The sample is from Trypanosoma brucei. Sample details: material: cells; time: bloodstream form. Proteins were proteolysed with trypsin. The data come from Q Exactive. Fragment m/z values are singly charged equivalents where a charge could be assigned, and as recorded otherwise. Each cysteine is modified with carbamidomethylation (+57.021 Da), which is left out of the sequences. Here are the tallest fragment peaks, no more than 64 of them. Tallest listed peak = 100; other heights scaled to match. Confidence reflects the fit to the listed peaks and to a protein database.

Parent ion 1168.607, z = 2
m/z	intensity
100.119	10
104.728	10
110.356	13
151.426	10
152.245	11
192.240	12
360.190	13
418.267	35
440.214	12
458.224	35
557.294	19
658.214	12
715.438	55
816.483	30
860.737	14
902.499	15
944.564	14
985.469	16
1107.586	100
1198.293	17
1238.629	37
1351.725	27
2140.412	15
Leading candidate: VEGTAVGELELMYQTPTVATVK - probable
Modified residues: none
Molecular formula: C103H170N24O35S
Calculated monoisotopic mass: 2335.1981 Da
Explained intensity: 69%
Backbone bonds with an ion: 8 of 21
From protein: Protein kinase A regulatory subunit (Tb11.02.2210, Q385V6)
Protein positions: 302-323
Order taken from the database: V1-A5, G7-E10, Y13-Q14, P16-V18, A19-K22
Matched peaks:
mz,ion
418.267,y4
440.214,b5-H2O
458.224,b5
557.294,b6
715.438,y7
816.483,y8
985.469,b10
1107.586,y10
1238.629,y11
1351.725,y12